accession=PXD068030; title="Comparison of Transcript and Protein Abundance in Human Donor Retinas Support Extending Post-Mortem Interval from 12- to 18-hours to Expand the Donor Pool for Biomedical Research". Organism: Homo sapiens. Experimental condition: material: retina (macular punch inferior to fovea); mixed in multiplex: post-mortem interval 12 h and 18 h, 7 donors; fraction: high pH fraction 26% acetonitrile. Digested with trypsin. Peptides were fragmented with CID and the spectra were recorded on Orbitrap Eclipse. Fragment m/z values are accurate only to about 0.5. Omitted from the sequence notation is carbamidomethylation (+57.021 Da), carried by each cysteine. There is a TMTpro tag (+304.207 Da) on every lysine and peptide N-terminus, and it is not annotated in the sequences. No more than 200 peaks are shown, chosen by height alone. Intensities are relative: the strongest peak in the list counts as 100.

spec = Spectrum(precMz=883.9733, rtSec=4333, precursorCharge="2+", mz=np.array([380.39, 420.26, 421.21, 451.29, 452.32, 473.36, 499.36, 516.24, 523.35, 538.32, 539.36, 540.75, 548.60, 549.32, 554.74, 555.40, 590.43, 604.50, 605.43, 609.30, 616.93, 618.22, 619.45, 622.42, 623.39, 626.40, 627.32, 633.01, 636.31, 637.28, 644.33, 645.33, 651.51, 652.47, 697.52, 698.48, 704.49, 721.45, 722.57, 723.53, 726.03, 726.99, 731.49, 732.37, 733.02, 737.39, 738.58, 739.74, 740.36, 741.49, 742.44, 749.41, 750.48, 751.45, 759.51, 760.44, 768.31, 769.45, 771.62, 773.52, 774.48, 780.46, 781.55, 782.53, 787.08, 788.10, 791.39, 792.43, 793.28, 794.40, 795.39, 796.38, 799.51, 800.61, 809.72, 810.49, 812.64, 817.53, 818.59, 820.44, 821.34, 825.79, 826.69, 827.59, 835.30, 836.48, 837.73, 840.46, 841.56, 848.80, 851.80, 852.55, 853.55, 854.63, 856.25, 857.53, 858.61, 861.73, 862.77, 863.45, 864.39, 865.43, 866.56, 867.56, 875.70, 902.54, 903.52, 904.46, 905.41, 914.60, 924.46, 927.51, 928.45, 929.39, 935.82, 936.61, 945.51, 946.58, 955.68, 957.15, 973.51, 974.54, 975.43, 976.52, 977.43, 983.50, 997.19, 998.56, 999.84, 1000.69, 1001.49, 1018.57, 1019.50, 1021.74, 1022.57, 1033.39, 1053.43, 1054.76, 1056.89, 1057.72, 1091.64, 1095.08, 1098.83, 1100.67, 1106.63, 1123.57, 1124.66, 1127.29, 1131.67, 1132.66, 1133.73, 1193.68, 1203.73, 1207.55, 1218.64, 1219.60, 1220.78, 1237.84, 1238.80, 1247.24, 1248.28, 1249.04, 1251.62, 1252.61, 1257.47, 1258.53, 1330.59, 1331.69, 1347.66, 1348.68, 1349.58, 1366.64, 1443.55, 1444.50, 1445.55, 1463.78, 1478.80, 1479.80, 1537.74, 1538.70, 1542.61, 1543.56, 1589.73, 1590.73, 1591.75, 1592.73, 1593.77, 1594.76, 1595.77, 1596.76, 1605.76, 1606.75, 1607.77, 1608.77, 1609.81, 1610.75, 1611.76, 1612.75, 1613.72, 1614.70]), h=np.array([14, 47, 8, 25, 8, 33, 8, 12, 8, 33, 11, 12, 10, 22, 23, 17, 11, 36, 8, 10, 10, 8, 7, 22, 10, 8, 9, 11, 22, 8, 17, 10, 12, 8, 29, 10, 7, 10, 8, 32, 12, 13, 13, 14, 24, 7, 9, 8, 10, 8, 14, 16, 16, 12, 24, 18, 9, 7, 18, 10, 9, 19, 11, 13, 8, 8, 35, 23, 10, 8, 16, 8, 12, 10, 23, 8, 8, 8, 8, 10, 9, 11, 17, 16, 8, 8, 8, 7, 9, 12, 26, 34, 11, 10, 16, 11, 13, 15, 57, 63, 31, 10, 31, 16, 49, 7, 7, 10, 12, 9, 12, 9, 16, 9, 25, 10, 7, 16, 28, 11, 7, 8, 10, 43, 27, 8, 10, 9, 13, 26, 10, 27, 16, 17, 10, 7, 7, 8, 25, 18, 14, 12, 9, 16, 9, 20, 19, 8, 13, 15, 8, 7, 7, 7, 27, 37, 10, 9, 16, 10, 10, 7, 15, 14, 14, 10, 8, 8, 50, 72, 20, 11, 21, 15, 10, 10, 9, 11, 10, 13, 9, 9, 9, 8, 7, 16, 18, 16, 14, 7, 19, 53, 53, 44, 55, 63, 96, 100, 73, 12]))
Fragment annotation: 516.24 (y4); 644.33 (y5); 791.39 (y6); 904.46 (y7); 1018.57 (y8); 1131.67 (y9); 1218.64 (y10); 1347.66 (y11); 420.26 (b1); 549.32 (b2); 636.31 (b3); 749.41 (b4); 863.45 (b5); 976.52 (b6); 1123.57 (b7); 1251.62 (b8); 1478.80 (b10); 1592.73 (b11); 499.36 (y4-17); 626.40 (y5-18); 627.32 (y5-17); 1330.59 (y11-17); 618.22 (b3-18); 1348.68 (b9-17); 421.21 (b1 M+1); 637.28 (b3 M+1); 792.43 (y6 M+1); 864.39 (b5 M+1); 977.43 (b6 M+1); 1019.50 (y8 M+1); 1252.61 (b8 M+1); 1331.69 (y11-17 M+1); 1349.58 (b9-17 M+1); 1593.77 (b11 M+1)
Ranking:
1. DESLNIFQNLNR (0.99)
PTMs: only the fixed ones | Theoretical neutral mass: 1765.9284 Da | Mass error: +2.1 ppm | Explained intensity: 22% | Backbone bonds with an ion: 10 of 11 | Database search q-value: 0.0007 | Protein: Rod cGMP-specific 3',5'-cyclic phosphodiesterase subunit alpha (PDE6A, P16499) | Observed mass: 1765.932 Da | Order taken from the database: N9-L10